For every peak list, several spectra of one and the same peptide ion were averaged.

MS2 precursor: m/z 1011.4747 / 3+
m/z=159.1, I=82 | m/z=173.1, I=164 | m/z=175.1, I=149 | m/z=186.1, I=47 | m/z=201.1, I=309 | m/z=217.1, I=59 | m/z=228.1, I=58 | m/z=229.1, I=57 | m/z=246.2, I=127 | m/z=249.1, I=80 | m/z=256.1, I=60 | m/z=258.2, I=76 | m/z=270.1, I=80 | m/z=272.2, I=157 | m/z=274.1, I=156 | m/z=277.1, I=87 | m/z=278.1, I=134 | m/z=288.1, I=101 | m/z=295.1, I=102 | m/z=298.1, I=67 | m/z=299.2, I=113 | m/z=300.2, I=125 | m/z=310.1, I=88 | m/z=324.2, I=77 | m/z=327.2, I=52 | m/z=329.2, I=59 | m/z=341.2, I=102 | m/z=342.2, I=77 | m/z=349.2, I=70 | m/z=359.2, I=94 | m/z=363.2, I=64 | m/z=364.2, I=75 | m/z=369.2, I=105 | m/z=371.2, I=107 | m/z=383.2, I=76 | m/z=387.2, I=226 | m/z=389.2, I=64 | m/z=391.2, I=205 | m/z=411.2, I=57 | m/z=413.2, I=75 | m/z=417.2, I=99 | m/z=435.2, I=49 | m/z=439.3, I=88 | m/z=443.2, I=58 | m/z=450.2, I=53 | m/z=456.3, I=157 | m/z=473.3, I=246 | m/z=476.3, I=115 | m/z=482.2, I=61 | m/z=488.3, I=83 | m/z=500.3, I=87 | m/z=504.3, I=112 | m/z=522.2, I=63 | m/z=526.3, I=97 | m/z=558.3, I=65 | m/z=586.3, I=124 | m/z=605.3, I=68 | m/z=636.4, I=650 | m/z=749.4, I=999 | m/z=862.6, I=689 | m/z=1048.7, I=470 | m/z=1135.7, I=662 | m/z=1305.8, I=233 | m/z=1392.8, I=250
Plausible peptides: {"AEADTFM(ox)FEGHDTTASGLSWILYNLAR": 0.99}
Calculated mass: 3031.4022 Da | Cleavages seen: 16 of 26 | Protein: Cytochrome P450 4F4 (Cyp4f4, P51869) | Protein positions: 320-346 | Taxon: Rattus norvegicus
Labelled peaks: 159.1 [imm(W)], 173.1 [a2+], 175.1 [y1+], 201.1 [b2+], 228.1 [y2-H2O+], 246.2 [y2+], 272.2 [b3+], 341.2 [y3-H2O+], 359.2 [y3+], 369.2 [b4-H2O+], 387.2 [b4+], 456.3 [y4-NH3+], 473.3 [y4+], 488.3 [b5+], 558.3 [b10++], 636.4 [y5+], 749.4 [y6+], 862.6 [y7+], 1048.7 [y8+], 1135.7 [y9+], 1305.8 [y11+], 1392.8 [y12+]

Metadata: Sample origin: Rattus norvegicus. Frag. method: CID. The fragment scans are low resolution (about ±0.5 m/z).